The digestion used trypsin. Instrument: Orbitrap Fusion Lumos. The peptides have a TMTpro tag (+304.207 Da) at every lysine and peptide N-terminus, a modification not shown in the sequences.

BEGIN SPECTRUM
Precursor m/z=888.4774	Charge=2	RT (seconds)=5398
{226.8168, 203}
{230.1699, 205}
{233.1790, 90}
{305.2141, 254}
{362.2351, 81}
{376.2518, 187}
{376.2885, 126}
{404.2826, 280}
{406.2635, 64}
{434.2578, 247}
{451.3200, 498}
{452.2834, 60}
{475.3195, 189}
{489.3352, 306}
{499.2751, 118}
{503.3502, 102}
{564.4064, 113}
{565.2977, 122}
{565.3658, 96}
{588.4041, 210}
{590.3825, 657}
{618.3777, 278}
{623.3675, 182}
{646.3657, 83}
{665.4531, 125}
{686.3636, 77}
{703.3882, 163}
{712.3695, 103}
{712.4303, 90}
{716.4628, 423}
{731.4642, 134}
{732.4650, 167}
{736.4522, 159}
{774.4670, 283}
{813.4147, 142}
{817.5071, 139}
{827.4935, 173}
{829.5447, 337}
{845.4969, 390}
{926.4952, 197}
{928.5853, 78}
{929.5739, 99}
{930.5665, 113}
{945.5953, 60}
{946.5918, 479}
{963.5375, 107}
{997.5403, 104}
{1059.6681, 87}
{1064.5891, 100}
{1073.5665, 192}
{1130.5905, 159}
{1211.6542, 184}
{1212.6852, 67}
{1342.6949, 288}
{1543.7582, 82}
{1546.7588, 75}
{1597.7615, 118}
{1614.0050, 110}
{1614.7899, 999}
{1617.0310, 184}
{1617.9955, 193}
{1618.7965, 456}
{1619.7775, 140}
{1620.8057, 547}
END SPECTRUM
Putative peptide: EMFTLFGPQFVR - confident, 99%
Mods: only the fixed ones | Molecular formula: C78[13C]7H127N17[15N]2O20S | Calculated monoisotopic mass: 1774.9401 Da | Error: +0.1 ppm | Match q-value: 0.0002
Annotation:
tag ion 305.21
a1 406.26
b1 434.26
b2 565.30
y5 646.37
y6-NH3 686.36
y6 703.39
b3 712.37
b4 813.41
b5 926.50
y8 963.54
y9 1064.59
b6 1073.57
b7 1130.59
y10 1211.65
y11 1342.69
Apparently also in the isolation window: VVDLLTYTIK, 2+, precursor 887.06. Ions: y1 451.32, b2 503.35, y2 564.41, b3 618.38, y3 665.45, b4 731.46, b6 945.60